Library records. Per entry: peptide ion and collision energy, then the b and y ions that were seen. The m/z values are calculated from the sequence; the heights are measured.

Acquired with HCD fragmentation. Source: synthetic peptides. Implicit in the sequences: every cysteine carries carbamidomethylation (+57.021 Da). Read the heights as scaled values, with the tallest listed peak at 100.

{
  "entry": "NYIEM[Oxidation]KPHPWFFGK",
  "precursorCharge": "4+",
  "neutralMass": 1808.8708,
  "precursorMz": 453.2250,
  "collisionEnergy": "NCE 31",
  "mzs": [147.1128,204.1343,278.1135,351.2027,391.1976,391.2052,430.8866,473.9008,498.2711,508.2610,511.5955,572.3085,645.8262,684.3504,710.3475,781.4032,918.4621,1015.5148],
  "intensities": [49,44,4,43,100,100,6,11,38,12,32,5,17,29,20,43,4,21],
  "assignment": ["y1","y2","b2","y3","b3","y6(2+)","y10(3+)","y11(3+)","y4","y8(2+)","y12(3+)","y9(2+)","y10(2+)","y5","y11(2+)","y6","y7","y8"]
}

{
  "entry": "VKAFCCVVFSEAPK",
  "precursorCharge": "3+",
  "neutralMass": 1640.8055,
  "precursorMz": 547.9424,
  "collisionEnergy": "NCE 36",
  "mzs": [147.1128,228.1707,244.1656,299.2078,303.6570,315.2027,383.6724,444.2453,446.2762,531.2773,606.3068,678.3457,766.3375,777.4141,865.4059,876.4825,964.4743,1036.5132],
  "intensities": [12,7,100,4,3,25,4,8,5,37,12,80,29,41,20,5,3,1],
  "assignment": ["y1","b2","y2","b3","b5(2+)","y3","b6(2+)","y4","b4","y5","b5","y6","b6","y7","b7","y8","b8","y9"]
}

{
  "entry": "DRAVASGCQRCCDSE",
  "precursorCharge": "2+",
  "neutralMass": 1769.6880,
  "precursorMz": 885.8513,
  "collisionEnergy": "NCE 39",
  "mzs": [148.0604,235.0925,272.1353,343.1725,442.2408,513.2780,551.2645,600.3100,657.3315,711.2952,768.8087,812.3246,817.3621,828.3378,945.4207,1171.3925,1258.4246,1329.4617,1499.5671],
  "intensities": [6,10,24,12,23,19,12,11,11,37,100,7,16,74,11,18,18,17,5],
  "assignment": ["y1","y2","b2","b3","b4","b5","b10(2+)","b6","b7","b12(2+)","b13(2+)","b14(2+)","b8","y14(2+)","b9","y9","y10","y11","y13"]
}

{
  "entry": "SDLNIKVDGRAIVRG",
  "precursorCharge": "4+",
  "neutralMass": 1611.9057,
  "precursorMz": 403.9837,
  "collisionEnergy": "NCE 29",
  "mzs": [203.0663,357.5525,364.7299,395.2472,422.2434,433.2615,470.9562,471.7776,509.2985,535.8251,592.3671,641.8593,649.3886],
  "intensities": [11,4,100,4,19,32,59,51,72,83,38,4,32],
  "assignment": ["b2","y10(3+)","y7(2+)","y11(3+)","y8(2+)","y12(3+)","y13(3+)","y9(2+)","y14(3+)","y10(2+)","y11(2+)","b12(2+)","y12(2+)"]
}

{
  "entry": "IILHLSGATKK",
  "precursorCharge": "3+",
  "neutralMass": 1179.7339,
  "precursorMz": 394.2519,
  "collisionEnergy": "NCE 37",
  "mzs": [147.1128,227.1754,275.2078,376.2554,421.2481,447.2926,477.3184,477.7902,504.3140,591.3461,704.4301,841.4890],
  "intensities": [84,17,46,20,94,6,13,10,20,100,86,20],
  "assignment": ["y1","b2","y2","y3","y8(2+)","y4","b4","y9(2+)","y5","y6","y7","y8"]
}

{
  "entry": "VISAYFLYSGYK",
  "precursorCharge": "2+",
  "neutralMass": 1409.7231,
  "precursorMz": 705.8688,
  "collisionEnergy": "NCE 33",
  "mzs": [147.1128,213.1598,300.1918,310.1761,367.1976,371.2289,454.2296,534.2922,617.2930,656.3346,681.3607,730.3770,877.4454,1040.5088,1111.5459,1198.5779],
  "intensities": [34,67,14,9,20,6,37,5,44,4,7,33,52,35,14,100],
  "assignment": ["y1","b2","b3","y2","y3","b4","y4","b5","y5","y11(2+)","b6","y6","y7","y8","y9","y10"]
}

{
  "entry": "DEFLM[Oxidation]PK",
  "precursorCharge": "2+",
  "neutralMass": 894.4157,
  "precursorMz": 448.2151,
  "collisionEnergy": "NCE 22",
  "mzs": [147.1128,244.1656,245.0768,326.1804,391.2010,392.1452,504.2850,505.2293,651.3535,652.2647,780.3961],
  "intensities": [2,16,52,8,17,7,34,1,100,1,4],
  "assignment": ["y1","y2","b2","y5(2+)","y3","b3","y4","b4","y5","b5","y6"]
}

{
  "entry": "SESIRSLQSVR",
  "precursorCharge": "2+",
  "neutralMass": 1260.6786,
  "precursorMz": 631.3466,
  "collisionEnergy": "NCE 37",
  "mzs": [175.1190,217.0819,274.1874,304.1139,361.2194,417.1980,423.2512,451.2405,479.7932,489.2780,494.7565,523.3093,573.2991,587.8306,602.3621,660.3311,689.3940,773.4152,901.4738,988.5058,1087.5742],
  "intensities": [100,59,9,37,15,2,4,4,9,19,4,73,17,3,20,7,71,18,23,29,16],
  "assignment": ["y1","b2","y2","b3","y3","b4","y7(2+)","b8(2+)","y8(2+)","y4","b9(2+)","y9(2+)","b5","y10(2+)","y5","b6","y6","b7","b8","b9","b10"]
}

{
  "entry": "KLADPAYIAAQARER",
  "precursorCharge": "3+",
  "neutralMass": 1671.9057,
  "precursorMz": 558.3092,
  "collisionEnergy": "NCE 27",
  "mzs": [175.1190,242.1863,304.1616,313.2234,380.2054,401.2199,428.2504,436.7475,457.7620,472.2660,507.7846,531.2997,539.2936,574.8122,596.3402,623.3386,659.3583,680.8521,716.3706,730.3954,749.9042,759.4036,772.9126,801.4326,872.4876,943.5247],
  "intensities": [4,6,1,2,1,1,16,1,1,1,1,1,2,2,1,100,1,15,81,1,2,2,60,1,1,1],
  "assignment": ["y1","b2","y2","b3","b7(2+)","y7(2+)","b4","b8(2+)","y8(2+)","b9(2+)","b10(2+)","y4","y9(2+)","y10(2+)","b6","y11(2+)","y5","y12(2+)","y13(2+)","y6","b14(2+)","b7","y14(2+)","y7","b8","b9"]
}

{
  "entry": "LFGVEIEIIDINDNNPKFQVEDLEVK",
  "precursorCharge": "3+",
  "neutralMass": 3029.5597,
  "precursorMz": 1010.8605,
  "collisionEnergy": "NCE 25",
  "mzs": [147.1128,246.1812,261.1598,318.1812,417.2496,488.3079,546.2922,788.4189,901.5029,951.4838,959.5044,1008.9973,1065.5393,1106.5729,1122.0813,1186.6027,1243.1447,1307.6660],
  "intensities": [26,28,94,100,35,36,57,29,27,30,40,83,92,30,86,63,56,43],
  "assignment": ["y1","y2","b2","b3","b4","y4","b5","b7","b8","y16(2+)","y8","y17(2+)","y18(2+)","y9","y19(2+)","y20(2+)","y21(2+)","y22(2+)"]
}